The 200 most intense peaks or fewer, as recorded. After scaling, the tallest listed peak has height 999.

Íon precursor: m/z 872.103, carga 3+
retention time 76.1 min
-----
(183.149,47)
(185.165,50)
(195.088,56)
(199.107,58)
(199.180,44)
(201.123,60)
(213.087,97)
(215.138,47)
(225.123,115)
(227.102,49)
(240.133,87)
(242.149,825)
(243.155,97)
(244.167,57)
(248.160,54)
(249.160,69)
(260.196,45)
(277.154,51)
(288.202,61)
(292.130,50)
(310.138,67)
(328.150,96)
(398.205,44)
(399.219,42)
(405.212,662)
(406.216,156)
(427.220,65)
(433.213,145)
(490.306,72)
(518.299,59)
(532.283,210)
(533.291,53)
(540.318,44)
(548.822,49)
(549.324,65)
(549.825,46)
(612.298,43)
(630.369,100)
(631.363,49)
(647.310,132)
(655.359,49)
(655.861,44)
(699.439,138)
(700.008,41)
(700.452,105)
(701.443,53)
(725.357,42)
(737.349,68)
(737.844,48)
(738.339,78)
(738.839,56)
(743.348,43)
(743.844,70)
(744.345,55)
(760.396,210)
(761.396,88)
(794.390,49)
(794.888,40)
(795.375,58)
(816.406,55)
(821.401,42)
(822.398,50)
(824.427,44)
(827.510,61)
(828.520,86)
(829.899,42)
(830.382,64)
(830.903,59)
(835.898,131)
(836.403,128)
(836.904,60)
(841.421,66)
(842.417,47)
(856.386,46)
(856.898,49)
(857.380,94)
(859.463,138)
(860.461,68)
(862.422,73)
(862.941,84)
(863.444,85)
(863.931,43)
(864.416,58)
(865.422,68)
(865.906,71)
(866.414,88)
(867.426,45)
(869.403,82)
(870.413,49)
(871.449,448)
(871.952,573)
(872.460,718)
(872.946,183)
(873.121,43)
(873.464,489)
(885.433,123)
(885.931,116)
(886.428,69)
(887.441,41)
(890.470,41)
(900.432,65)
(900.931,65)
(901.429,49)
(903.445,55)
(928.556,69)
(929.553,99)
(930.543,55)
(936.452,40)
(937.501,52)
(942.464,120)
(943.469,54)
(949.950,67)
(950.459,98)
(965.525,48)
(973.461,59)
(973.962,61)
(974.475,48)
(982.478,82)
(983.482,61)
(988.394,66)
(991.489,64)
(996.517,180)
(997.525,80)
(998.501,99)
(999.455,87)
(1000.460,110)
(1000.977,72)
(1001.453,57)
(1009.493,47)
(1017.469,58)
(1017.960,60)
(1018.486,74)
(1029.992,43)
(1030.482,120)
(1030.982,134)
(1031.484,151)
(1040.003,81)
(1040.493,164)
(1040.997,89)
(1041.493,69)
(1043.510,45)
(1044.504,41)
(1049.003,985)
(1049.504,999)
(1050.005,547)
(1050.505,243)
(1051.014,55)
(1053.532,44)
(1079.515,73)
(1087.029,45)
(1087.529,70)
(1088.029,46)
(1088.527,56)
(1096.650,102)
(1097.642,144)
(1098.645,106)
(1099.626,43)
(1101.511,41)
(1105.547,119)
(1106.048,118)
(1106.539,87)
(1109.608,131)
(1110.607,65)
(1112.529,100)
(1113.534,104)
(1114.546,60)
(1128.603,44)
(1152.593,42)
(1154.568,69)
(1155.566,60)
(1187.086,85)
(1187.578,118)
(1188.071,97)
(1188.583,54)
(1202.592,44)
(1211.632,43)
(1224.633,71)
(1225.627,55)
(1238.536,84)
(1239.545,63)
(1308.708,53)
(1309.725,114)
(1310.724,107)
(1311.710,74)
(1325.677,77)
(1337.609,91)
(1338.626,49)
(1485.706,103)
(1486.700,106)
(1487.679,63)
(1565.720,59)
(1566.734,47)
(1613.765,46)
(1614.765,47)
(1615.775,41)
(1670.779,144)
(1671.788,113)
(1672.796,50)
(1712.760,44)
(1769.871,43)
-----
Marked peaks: 433.213 y4 | 532.283 y5 | 647.310 y6 | 760.396 y7 | 859.463 y8 | 996.517 y9 | 1109.608 y10 | 1224.633 y11 | 1325.677 y12 | 1485.706 y13 | 743.348 y13^2 | 1613.765 y14 | 1670.779 y15 | 835.898 y15^2 | 1769.871 y16 | 885.433 y16^2 | 949.950 y17^2 | 1049.003 y19^2 | 1105.547 y20^2 | 1187.086 y21^2 | 242.149 b2 | 405.212 b3 | 518.299 b4 | 1040.003 y19-H2O^2 | 1040.493 y19-NH3^2 | 225.123 b2-NH3 | 1487.679 b13-H2O | 869.403 b15-H2O^2 | 1154.568 b21-H2O^2 | 866.414 precursor-NH3^3 | 199.107 int. PT | 249.160 int. YL-CO | 277.154 int. YL | 292.130 int. QY | 310.138 int. PTE-H2O | 328.150 int. PTE | 427.220 int. PTEV | 612.298 int. PTEVGQ | 243.155 b2 isotope | 406.216 b3 isotope | 533.291 y5 isotope | 743.844 y13^2 isotope | 744.345 y13^2 2nd isotope | 761.396 y7 isotope | 836.403 y15^2 isotope | 836.904 y15^2 2nd isotope | 860.461 y8 isotope | 885.931 y16^2 isotope | 886.428 y16^2 2nd isotope | 950.459 y17^2 isotope | 997.525 y9 isotope | 1040.997 y19-NH3^2 isotope | 1041.493 y19-NH3^2 2nd isotope | 1049.504 y19^2 isotope | 1050.005 y19^2 2nd isotope | 1050.505 y19^2 3rd isotope | 1106.048 y20^2 isotope | 1110.607 y10 isotope | 1187.578 y21^2 isotope | 1188.071 y21^2 2nd isotope | 1188.583 y21^2 3rd isotope | 1225.627 y11 isotope | 1486.700 y13 isotope | 1614.765 y14 isotope | 1615.775 y14 2nd isotope | 1671.788 y15 isotope | 1672.796 y15 2nd isotope
Suggested sequence: LQYLPTEVGQC[+57.0215]TDLHVLDVSGNR
Estimated confidence: secure, 99%
Modified residues: carbamidomethylation on C11 | Elemental formula: C112H180N32O38S | Calculated mass: 2613.2857 Da | Intensity explained: 48% | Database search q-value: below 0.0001

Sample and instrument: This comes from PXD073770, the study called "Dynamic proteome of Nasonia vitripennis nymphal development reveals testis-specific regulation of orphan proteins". The sample is from Nasonia vitripennis. Proteins were digested with trypsin. Recorded on Q Exactive HF.